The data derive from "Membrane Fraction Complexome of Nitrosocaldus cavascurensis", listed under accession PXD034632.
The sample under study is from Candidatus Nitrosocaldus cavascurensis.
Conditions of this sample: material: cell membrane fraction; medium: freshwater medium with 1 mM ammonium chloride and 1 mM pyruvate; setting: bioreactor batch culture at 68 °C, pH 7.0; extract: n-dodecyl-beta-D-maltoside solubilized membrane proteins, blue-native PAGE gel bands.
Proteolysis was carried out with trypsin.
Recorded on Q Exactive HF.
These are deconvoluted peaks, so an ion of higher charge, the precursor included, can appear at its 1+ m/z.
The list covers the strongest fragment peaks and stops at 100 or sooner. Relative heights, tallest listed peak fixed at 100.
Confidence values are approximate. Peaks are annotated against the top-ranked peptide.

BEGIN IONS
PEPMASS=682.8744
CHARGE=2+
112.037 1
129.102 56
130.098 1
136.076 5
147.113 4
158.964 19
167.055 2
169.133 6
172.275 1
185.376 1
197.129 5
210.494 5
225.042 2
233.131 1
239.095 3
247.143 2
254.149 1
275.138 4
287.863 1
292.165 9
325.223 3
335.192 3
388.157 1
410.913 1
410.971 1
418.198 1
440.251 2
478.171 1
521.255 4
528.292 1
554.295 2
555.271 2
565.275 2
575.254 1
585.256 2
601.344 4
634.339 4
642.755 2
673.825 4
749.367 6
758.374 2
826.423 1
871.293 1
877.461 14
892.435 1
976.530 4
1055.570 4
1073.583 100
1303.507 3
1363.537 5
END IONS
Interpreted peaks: 147.113 = y1, 335.192 = y3, 521.255 = y5, 634.339 = y6, 749.367 = y7, 877.461 = y8, 976.530 = y9, 1073.583 = y10, 601.344 = y11(2+), 292.165 = b2, 129.102 = y1-H2O, 1055.570 = y10-H2O, 528.292 = y10-H2O(2+), 275.138 = b2-NH3, 169.133 = int. PV-CO, 197.129 = int. PV, 325.223 = int. KPV, 440.251 = int. PVKD, 136.076 = imm Y
Proposed sequence: YKPVKDIGESTK
Estimated confidence: secure
Elemental formula: C61H101N15O20
Monoisotopic mass: 1363.7347 Da
Matched intensity: 77%
Cleavages seen: 9 of 11
From protein: K(+)-insensitive pyrophosphate-energized proton pump (hppA, A0A2K5AQX4)
Position in protein: 344-355
Order not shown by the fragments: G8-E9, S10-T11